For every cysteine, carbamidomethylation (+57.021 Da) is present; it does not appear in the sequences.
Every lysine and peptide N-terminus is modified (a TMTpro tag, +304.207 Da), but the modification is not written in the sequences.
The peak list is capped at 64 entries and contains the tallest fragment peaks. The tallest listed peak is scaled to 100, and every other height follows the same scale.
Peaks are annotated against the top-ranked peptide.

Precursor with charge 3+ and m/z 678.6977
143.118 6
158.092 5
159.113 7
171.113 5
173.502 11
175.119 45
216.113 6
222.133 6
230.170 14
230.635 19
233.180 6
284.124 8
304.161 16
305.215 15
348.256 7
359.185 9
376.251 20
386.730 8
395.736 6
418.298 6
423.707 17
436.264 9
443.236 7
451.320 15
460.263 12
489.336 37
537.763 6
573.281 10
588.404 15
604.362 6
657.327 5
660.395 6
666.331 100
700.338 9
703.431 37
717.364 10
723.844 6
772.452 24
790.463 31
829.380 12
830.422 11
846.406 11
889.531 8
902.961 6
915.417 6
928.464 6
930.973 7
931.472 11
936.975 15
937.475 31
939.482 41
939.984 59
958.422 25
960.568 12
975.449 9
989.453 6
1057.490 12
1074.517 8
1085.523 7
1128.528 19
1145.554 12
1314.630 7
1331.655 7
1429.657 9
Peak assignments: y1 +R 175.119, y2 +E 304.161, y3 +R 460.263, y3^2 230.635, y5 +QE 717.364, y5^2 359.185, y6 +E 846.406, y6^2 423.707, y7 +E 975.449, y8 +V 1074.517, y8^2 537.763, y9 +A 1145.554, y9^2 573.281, y11 +SV 1331.655, y11^2 666.331, y12^2 +D 723.844, b1 +A 376.251, b2 +I 489.336, b3 +V 588.404, b4 +D 703.431, b5 +S 790.463, b6 +V 889.531, b7 +A 960.568, y1-17 158.092, y3-17 443.236, y5-17 700.338, y6-17 829.380, y7-17 958.422, y8-17 1057.490, y9-17 1128.528, y11-17 1314.630, y11-18^2 657.327, y12-17 1429.657, b5-18 772.452, a1 348.256, internal VA-28 143.118, internal VA 171.113, whole tag 305.215
Interpretation: AIVDSVAVEEQERER (prob. 99%)
Modified residues: only the fixed ones | Chemical formula: C79[13C]7H145N23[15N]2O31 | Matched intensity: 66% | Backbone bonds with an ion: 13 of 14 | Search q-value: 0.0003 | Species: Rattus norvegicus | Precursor neutral mass: 2033.071 Da | Residues whose order the peaks leave open: Q11-E12

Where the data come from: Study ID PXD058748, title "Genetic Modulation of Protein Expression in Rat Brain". Organism of origin: Rattus norvegicus. The sample: material: whole brain. Peptides were generated by digestion with trypsin. Spectra were recorded on Orbitrap Fusion using HCD fragmentation.